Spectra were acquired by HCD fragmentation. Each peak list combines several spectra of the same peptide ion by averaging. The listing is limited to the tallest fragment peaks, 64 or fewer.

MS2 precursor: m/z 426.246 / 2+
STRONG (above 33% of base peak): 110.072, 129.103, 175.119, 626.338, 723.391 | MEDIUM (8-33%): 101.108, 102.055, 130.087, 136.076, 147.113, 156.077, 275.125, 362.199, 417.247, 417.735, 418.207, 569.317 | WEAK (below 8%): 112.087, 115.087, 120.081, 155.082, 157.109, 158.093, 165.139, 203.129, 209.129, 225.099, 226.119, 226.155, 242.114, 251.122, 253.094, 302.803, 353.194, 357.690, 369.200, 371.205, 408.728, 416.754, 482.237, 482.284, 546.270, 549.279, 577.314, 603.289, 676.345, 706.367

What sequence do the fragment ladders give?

Neutral mass 850.477 Da (precursor m/z 426.246, 2+).

y series, reading in from the C-terminus, initial value water plus a proton (19.018):
y1 175.119: +156.101 = R
y3 369.200: +194.081 = perhaps G + H (order unknown)
y4 482.284: +113.084 = L/I
y5 569.317: +87.033 = S
y6 626.338: +57.021 = G
y7 723.391: +97.053 = P
Delta mass, final y ion to intact peptide (MH+): 128.09 = K

That gives KPGSL(194.081 Da)R; these steps do not settle the rest. I and L are not distinguished.

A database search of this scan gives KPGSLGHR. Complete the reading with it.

The gap of 194.081 is GH, calculated 194.080.
The peptide's calculated mass is 850.477 Da.

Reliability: 0.99
Matched peaks: 175.119 [y1 +R], 369.200 [y3 +GH], 482.284 [y4 +L], 569.317 [y5 +S], 626.338 [y6 +G], 723.391 [y7 +P], 362.199 [y7++], 226.155 [b2 +KP], 157.109 [y1-H2O], 158.093 [y1-NH3], 706.367 [y7-NH3], 209.129 [b2-NH3], 101.108 [a1], 417.735 [p-NH3++], 155.082 [internal PG], 242.114 [internal PGS], 549.279 [internal PGSLGH], 110.072 [imm. H], 112.087 [imm. R-NH3]